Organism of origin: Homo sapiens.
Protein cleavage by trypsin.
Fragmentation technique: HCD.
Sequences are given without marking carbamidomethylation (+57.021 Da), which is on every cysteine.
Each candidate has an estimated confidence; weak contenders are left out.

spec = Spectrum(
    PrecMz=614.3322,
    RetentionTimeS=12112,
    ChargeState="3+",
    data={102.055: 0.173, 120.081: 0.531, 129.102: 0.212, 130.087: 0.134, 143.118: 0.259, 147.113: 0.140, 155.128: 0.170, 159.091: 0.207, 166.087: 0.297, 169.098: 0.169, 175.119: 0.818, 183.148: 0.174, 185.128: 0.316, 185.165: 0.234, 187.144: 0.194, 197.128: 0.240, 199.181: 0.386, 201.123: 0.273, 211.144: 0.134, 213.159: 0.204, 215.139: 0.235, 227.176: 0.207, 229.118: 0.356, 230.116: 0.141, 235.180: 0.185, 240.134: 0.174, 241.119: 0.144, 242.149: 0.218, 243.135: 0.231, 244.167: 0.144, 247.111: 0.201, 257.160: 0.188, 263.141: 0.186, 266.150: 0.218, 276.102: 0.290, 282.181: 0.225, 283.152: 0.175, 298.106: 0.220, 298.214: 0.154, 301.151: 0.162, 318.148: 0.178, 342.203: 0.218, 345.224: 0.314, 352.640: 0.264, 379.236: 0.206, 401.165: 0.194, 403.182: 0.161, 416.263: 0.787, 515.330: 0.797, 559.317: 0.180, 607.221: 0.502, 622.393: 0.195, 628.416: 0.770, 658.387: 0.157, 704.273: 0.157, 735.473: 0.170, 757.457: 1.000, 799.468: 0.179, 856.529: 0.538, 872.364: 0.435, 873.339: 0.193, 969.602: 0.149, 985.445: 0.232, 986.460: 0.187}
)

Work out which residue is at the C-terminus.
The residue is arginine (R).

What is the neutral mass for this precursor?
Computed: 1839.975 Da. Method: (m/z − 1.00728) × 3.

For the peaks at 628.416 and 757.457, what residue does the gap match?
The gap equals 129.041 and corresponds to glutamate (E), which has a residue mass of 129.043.

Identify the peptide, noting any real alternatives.
VM(ox)ACEPPALVELVAAVR
Confidence in the match: 99%

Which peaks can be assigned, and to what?
102.055 = E immonium, 169.098 = internal-PA, 175.119 = y1, 185.128 = internal-AL, 185.165 = internal-LV-CO, 201.123 = internal-VE-CO, 213.159 = internal-LV, 215.139 = internal-EL-CO, 229.118 = internal-VE, 242.149 = internal-VAA, 243.135 = internal-EL, 247.111 = b2, 257.160 = y2-NH3, 266.150 = internal-PPA, 282.181 = internal-PAL, 318.148 = b3, 342.203 = internal-LVE, 345.224 = y3, 379.236 = y7++, 416.263 = y4, 515.330 = y5, 607.221 = b5, 628.416 = y6, 704.273 = b6, 757.457 = y7, 856.529 = y8, 872.364 = b8, 969.602 = y9, 985.445 = b9